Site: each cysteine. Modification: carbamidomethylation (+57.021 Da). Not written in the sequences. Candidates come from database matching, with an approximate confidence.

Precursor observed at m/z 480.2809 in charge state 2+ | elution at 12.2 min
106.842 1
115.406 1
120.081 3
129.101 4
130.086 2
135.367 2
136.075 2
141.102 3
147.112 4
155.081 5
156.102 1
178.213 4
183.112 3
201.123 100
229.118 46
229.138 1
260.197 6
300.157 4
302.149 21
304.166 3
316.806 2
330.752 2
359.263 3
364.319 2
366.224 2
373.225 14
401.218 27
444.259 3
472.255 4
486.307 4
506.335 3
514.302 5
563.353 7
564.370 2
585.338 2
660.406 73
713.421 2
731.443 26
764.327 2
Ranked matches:
- DLAPGFVIK - near certain
Modified residues: none
Matched intensity: 86%
Bonds covered: 7 of 8
Precursor neutral mass: 958.547 Da
Residues the ladder does not order: D1-L2
Ions assigned:
120.081 → imm. F
129.101 → y1-H2O
130.086 → y1-NH3
147.112 → y1
155.081 → internal-PG
201.123 → a2
229.118 → b2
260.197 → y2
300.157 → b3
302.149 → internal-PGF
304.166 → internal-GFV
359.263 → y3
366.224 → y7^2+
401.218 → internal-PGFV
506.335 → y4
514.302 → internal-PGFVI
563.353 → y5
660.406 → y6
731.443 → y7

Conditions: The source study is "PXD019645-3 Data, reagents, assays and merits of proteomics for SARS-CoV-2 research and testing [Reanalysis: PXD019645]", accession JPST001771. The sample: material: cells. Cleavage enzyme: trypsin. Spectrometer: Orbitrap Fusion Lumos.